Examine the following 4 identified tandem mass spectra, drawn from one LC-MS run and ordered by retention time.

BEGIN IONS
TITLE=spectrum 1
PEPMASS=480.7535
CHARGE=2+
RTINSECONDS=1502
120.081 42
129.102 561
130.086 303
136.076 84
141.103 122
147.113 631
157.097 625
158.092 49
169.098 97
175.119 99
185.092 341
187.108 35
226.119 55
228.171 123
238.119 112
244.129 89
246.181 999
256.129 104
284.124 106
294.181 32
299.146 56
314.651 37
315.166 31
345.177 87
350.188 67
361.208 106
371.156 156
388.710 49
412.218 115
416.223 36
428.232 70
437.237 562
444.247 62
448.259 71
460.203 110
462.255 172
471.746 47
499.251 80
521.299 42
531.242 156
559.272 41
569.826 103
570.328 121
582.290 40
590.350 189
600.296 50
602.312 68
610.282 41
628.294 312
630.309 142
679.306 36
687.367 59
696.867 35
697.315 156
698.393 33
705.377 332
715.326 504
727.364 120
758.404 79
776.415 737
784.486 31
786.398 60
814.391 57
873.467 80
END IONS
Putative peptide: SPADKTN(+0.98)VK
Confidence: 0.99
Other possibilities: n/a
Formula: C40H69N11O16
Precursor error: +0.1 ppm
Explained intensity: 84%
Protein's organism: Homo sapiens
Interpreted peaks:
m/z 147.113: y1
m/z 246.181: y2
m/z 361.208: y3
m/z 462.255: y4
m/z 590.350: y5
m/z 705.377: y6
m/z 776.415: y7
m/z 388.710: y7 2+
m/z 873.467: y8
m/z 437.237: y8 2+
m/z 185.092: b2
m/z 256.129: b3
m/z 371.156: b4
m/z 499.251: b5
m/z 600.296: b6
m/z 715.326: b7
m/z 814.391: b8
m/z 129.102: y1-H2O
m/z 130.086: y1-NH3
m/z 228.171: y2-H2O
m/z 444.247: y4-H2O
m/z 687.367: y6-H2O
m/z 758.404: y7-H2O
m/z 428.232: y8-H2O 2+
m/z 238.119: b3-H2O
m/z 582.290: b6-H2O
m/z 697.315: b7-H2O
m/z 157.097: a2
m/z 786.398: a8
m/z 471.746: precursor-H2O 2+
m/z 141.103: internal PA-CO
m/z 169.098: internal PA
m/z 244.129: internal DK
m/z 284.124: internal PAD
m/z 315.166: internal ADK
m/z 345.177: internal DKT
m/z 412.218: internal PADK
m/z 460.203: internal DKTN(+0.98)
m/z 628.294: internal PADKTN(+0.98)

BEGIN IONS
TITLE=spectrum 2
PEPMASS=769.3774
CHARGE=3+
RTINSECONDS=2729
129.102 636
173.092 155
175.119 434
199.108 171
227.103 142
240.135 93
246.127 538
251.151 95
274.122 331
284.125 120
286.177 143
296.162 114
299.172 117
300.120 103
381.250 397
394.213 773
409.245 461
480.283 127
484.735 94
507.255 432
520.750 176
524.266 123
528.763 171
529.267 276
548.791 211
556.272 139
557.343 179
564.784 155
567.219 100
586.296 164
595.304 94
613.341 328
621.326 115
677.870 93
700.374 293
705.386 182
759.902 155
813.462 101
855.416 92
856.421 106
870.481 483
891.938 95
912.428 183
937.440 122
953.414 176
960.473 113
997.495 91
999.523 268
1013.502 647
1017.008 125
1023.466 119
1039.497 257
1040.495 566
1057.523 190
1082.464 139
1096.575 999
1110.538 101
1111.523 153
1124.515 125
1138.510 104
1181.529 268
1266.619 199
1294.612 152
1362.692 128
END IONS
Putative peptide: C(+57.02)IIHAENDEKPEGLSPNLNR
Confidence: 0.99
Other possibilities: n/a
Formula: C96H156N30O34S
Precursor error: -0.7 ppm
Explained intensity: 35%
Protein's organism: Homo sapiens
Interpreted peaks:
m/z 175.119: y1
m/z 613.341: y5
m/z 700.374: y6
m/z 813.462: y7
m/z 870.481: y8
m/z 999.523: y9
m/z 1096.575: y10
m/z 548.791: y10 2+
m/z 856.421: y15 2+
m/z 891.938: y16 2+
m/z 960.473: y17 2+
m/z 1017.008: y18 2+
m/z 274.122: b2
m/z 524.266: b4
m/z 595.304: b5
m/z 953.414: b8
m/z 1082.464: b9
m/z 246.127: a2
m/z 284.125: internal PEG

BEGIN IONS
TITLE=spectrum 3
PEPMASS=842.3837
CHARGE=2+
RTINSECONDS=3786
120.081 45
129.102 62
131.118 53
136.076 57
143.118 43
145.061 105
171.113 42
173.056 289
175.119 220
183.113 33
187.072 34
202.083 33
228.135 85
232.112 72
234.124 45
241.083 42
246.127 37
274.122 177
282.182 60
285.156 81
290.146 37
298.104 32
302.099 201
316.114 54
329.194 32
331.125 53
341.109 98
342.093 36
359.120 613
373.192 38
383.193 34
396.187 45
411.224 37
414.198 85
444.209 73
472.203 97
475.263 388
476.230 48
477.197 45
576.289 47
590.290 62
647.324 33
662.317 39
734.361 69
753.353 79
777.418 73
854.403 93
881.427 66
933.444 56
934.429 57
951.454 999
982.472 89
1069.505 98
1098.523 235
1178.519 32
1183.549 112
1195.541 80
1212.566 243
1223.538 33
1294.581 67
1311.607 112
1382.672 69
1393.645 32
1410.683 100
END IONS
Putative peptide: (+43.01)-EEGLNFPTYDGKDR
Confidence: 0.99
Other possibilities: n/a
Formula: C72H106N20O27
Precursor error: -0.5 ppm
Explained intensity: 72%
Protein's organism: Homo sapiens
Interpreted peaks:
m/z 175.119: y1
m/z 290.146: y2
m/z 475.263: y4
m/z 590.290: y5
m/z 753.353: y6
m/z 854.403: y7
m/z 951.454: y8
m/z 476.230: y8 2+
m/z 1098.523: y9
m/z 1212.566: y10
m/z 1382.672: y12
m/z 173.056: b1
m/z 302.099: b2
m/z 359.120: b3
m/z 472.203: b4
m/z 933.444: y8-H2O
m/z 934.429: y8-NH3
m/z 1195.541: y10-NH3
m/z 341.109: b3-H2O
m/z 145.061: a1
m/z 331.125: a3
m/z 444.209: a4
m/z 143.118: internal GL-CO
m/z 171.113: internal GL
m/z 187.072: internal EG
m/z 228.135: internal LN
m/z 285.156: internal GLN
m/z 414.198: internal EGLN
m/z 477.197: internal PTYD
m/z 662.317: internal PTYDGK
m/z 120.081: immonium F
m/z 136.076: immonium Y

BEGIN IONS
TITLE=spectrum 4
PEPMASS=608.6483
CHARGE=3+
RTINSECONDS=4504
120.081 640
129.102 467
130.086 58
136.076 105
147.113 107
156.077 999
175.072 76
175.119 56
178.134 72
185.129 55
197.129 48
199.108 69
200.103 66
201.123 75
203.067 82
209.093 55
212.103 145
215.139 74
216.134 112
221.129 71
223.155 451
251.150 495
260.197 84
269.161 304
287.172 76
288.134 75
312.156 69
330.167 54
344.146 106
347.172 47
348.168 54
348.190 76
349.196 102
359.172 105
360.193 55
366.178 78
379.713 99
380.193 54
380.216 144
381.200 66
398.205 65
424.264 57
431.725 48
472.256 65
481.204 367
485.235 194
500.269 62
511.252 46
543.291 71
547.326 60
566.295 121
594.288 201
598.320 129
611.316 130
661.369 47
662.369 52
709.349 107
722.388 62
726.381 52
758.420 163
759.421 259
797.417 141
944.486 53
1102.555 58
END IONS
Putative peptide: HLDDLKGTFAQLSELH
Confidence: 0.99
Other possibilities: n/a
Formula: C81H126N22O26
Precursor error: +0.9 ppm
Explained intensity: 61%
Interpreted peaks:
m/z 156.077: y1
m/z 269.161: y2
m/z 398.205: y3
m/z 485.235: y4
m/z 598.320: y5
m/z 726.381: y6
m/z 797.417: y7
m/z 944.486: y8
m/z 1102.555: y10
m/z 251.150: b2
m/z 366.178: b3
m/z 481.204: b4
m/z 594.288: b5
m/z 722.388: b6
m/z 380.193: y3-H2O
m/z 709.349: y6-NH3
m/z 348.168: b3-H2O
m/z 381.200: b7-H2O 2+
m/z 431.725: b8-H2O 2+
m/z 223.155: a2
m/z 566.295: a5
m/z 200.103: internal AQ
m/z 201.123: internal LS
m/z 287.172: internal KGT
m/z 312.156: internal LSE-H2O
m/z 330.167: internal LSE
m/z 344.146: internal LDD
m/z 347.172: internal FAQ
m/z 120.081: immonium F

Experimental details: Species: Homo sapiens. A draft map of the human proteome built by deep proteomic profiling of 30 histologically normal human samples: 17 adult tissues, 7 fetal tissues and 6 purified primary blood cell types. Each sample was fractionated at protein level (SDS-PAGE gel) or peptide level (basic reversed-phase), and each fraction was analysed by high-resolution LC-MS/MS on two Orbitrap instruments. Sample details: clinical group: histologically normal; time: fetal; material: heart; extract: basic reversed-phase peptide fractionation; method: basic reversed-phase fractionation, LTQ Orbitrap Elite; fraction: 12. Precursors were fragmented using HCD.